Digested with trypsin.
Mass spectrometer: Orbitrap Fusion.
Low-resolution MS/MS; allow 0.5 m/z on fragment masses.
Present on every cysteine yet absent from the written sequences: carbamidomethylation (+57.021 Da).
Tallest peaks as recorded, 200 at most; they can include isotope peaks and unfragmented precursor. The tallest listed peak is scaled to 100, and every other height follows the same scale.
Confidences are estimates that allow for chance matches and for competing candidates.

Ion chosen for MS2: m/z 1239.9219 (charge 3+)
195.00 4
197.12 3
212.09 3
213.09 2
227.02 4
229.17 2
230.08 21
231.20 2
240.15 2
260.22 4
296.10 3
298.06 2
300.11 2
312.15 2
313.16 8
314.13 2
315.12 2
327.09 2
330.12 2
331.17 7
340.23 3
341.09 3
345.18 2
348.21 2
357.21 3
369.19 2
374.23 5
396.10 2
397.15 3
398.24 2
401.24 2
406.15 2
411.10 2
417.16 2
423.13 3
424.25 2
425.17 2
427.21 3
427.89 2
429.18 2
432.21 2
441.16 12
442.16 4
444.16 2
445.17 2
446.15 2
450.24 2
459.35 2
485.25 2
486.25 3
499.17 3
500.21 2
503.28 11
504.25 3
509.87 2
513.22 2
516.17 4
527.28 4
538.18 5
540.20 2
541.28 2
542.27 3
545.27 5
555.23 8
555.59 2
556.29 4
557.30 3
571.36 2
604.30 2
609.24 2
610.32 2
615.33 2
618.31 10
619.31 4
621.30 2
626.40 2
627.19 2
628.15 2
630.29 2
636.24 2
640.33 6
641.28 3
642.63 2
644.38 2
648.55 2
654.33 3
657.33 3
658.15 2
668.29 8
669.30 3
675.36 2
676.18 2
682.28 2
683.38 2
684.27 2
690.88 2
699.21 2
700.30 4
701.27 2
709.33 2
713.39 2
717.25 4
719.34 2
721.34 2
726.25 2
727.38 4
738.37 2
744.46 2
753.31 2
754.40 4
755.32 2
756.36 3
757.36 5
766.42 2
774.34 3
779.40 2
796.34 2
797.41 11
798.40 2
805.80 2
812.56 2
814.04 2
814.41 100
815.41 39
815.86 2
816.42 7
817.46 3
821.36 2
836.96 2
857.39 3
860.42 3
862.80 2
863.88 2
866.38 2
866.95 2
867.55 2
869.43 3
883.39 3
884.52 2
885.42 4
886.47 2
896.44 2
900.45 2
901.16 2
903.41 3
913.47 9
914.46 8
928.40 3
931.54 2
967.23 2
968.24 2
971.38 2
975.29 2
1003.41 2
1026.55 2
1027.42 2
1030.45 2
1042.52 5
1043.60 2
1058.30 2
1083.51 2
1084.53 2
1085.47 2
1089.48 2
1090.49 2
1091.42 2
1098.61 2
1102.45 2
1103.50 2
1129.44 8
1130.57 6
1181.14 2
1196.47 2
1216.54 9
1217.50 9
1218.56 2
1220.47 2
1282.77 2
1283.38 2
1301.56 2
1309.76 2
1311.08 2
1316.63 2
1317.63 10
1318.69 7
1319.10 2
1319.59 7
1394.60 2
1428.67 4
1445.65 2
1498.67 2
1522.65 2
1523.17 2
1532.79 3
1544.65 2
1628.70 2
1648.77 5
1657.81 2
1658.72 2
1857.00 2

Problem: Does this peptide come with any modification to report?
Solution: No, there is none to report.

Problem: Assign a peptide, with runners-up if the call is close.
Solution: TQTQTDVEAEKSPEIQADVDSQTSSEVPVDENLK [0.99]

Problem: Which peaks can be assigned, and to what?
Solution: 212.09 b2-H2O, 230.08 b2, 260.22 y2, 313.16 b3-H2O, 331.17 b3, 357.21 y3-NH3, 374.23 y3, 441.16 b4-H2O, 459.35 b4, 485.25 y4-H2O, 486.25 y4-NH3, 503.28 y4, 504.25 y4 M+1, 542.27 b5-H2O, 618.31 y5, 619.31 y5 M+1, 675.36 b6, 700.30 y6-NH3, 701.27 y6-NH3 M+1, 756.36 b7-H2O, 757.36 b7-NH3, 774.34 b7, 797.41 y7-NH3, 798.40 y7-NH3 M+1, 814.41 y7, 815.41 y7 M+1, 885.42 b8-H2O, 886.47 b8-H2O M+1, 903.41 b8, 913.47 y8, 1042.52 y9, 1043.60 y9 M+1, 1085.47 b10-H2O, 1216.54 y11, 1217.50 y11 M+1, 1301.56 b12-NH3, 1317.63 y12, 1428.67 y13-NH3, 1532.79 y14, 1657.81 b15, 1658.72 b15 M+1

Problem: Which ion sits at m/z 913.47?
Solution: The signal at m/z 913.47 corresponds to y8, namely the last 8 residues (VPVDENLK), charge 1+.

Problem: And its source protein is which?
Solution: Tetratricopeptide TPR_2 (Tery_3314, Q10ZA6), residues 531 to 564.

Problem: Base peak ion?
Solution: Identity of m/z 814.41: y7 - the last 7 residues (PVDENLK), charge 1+.

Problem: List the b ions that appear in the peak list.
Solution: b2, b3, b4, b6, b7, b8 and b15.